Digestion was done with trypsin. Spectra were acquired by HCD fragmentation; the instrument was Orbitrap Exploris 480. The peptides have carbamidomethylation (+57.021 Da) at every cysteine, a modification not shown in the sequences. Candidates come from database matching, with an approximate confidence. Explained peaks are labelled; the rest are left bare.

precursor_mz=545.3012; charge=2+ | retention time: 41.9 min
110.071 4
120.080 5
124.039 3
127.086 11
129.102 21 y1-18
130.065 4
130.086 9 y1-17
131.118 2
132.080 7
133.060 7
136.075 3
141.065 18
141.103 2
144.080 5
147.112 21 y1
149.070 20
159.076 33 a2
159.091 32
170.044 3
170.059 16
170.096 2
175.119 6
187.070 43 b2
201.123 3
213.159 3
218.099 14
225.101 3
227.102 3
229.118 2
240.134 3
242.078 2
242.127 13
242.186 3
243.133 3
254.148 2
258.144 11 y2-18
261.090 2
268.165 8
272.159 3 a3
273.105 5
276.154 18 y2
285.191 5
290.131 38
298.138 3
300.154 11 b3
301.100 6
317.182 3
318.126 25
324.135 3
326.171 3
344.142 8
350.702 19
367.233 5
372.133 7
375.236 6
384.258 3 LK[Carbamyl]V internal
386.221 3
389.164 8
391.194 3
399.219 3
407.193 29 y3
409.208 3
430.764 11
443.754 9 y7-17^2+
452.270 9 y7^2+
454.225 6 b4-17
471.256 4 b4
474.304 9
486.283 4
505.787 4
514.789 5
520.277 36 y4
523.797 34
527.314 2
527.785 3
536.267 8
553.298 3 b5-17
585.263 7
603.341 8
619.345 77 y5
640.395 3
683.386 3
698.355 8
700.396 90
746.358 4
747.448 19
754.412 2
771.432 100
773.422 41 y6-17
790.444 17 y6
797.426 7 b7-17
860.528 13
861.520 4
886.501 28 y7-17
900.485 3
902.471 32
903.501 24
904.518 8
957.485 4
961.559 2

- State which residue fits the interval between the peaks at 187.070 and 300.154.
  Difference 113.084, in line with leucine or isoleucine (L/I) (residue mass 113.084).

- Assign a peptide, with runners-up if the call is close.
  {"GELK[Carbamyl]VLMEK": 0.90}

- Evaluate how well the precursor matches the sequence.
  The error is -2.0 ppm relative to the theoretical m/z of 545.3023.

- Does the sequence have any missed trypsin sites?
  No, none.

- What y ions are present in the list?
  y1, y2, y3, y4, y5, y6 and y7.

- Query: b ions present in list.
  b2, b3 and b4.